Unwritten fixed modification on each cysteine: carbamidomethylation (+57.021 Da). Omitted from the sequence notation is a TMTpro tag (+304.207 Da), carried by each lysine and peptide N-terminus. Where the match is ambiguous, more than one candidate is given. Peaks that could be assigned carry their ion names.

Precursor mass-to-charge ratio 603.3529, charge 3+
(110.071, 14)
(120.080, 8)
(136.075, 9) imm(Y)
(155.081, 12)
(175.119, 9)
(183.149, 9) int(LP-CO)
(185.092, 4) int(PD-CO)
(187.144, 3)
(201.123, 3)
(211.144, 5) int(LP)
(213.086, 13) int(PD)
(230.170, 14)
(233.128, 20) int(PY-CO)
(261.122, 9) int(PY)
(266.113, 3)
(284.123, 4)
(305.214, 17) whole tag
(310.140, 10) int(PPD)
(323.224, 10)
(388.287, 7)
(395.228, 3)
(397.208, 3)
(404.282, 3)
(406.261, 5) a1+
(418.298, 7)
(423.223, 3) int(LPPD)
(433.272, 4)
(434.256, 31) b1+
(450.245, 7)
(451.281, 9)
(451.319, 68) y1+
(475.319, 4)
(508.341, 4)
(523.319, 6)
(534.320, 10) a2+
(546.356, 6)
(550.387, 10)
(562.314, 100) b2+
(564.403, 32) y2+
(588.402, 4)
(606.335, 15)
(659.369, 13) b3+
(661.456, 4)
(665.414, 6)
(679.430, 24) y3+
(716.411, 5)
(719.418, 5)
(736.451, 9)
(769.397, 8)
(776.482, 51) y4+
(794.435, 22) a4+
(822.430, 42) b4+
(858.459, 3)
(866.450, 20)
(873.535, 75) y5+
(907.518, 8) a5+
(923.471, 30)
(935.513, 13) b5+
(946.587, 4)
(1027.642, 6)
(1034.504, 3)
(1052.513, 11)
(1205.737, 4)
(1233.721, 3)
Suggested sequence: EQPYLPPDIK (0.99)
Modifications: only the fixed ones | Formula: C72[13C]14H136N14[15N]4O23 | Error: -0.4 ppm | Explained intensity: 67% | Backbone bonds with an ion: 9 of 9 | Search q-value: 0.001 | Taxon: Mus musculus | Neutral mass: 1807.037 Da | Residues the ladder does not order: none

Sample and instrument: Sample origin: Mus musculus. Recorded for this sample: material: chondrocytes; extract: total protein (unenriched); fraction: 01. The peptides come from proteins digested with trypsin. The mass spectrometer used for acquisition was Orbitrap Fusion Lumos.